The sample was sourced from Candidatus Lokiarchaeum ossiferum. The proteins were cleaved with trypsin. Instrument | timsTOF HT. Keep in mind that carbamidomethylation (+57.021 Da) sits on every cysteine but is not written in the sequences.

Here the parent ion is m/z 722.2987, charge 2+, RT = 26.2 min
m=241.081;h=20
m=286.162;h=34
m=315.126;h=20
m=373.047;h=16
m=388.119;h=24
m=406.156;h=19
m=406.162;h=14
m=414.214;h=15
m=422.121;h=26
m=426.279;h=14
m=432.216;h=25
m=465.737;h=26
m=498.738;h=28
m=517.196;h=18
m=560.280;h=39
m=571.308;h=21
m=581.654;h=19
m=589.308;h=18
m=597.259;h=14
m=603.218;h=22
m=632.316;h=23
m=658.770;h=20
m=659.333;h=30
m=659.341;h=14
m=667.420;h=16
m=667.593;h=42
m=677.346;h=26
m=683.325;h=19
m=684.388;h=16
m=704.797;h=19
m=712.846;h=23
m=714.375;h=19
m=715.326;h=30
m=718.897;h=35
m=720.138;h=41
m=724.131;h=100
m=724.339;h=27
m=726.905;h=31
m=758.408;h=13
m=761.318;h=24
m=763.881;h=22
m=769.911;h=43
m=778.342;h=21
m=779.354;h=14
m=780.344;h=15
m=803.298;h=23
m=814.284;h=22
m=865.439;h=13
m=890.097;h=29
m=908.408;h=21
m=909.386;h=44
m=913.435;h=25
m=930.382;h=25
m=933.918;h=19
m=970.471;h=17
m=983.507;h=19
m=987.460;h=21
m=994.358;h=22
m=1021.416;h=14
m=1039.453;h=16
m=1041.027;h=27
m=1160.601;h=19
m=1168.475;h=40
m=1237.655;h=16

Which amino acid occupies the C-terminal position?
Arginine, R.

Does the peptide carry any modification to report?
Yes. Present: oxidation on M6.

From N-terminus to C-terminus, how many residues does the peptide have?
The peptide is 11 residues long.

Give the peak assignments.
  432.216 y3
  560.280 y4
  778.342 y6
  909.386 y7
  406.162 b3
  414.214 y3-H2O
  761.318 y6-NH3
  1021.416 y8-NH3
  517.196 b4-H2O
  994.358 b8-H2O

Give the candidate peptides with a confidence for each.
{"EFEEMM[Oxidation]AQQER": "strong"}

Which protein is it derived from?
Tetratricopeptide repeat protein (NEF87_004034, A0ABY6HYW2), residues 1986 to 1996.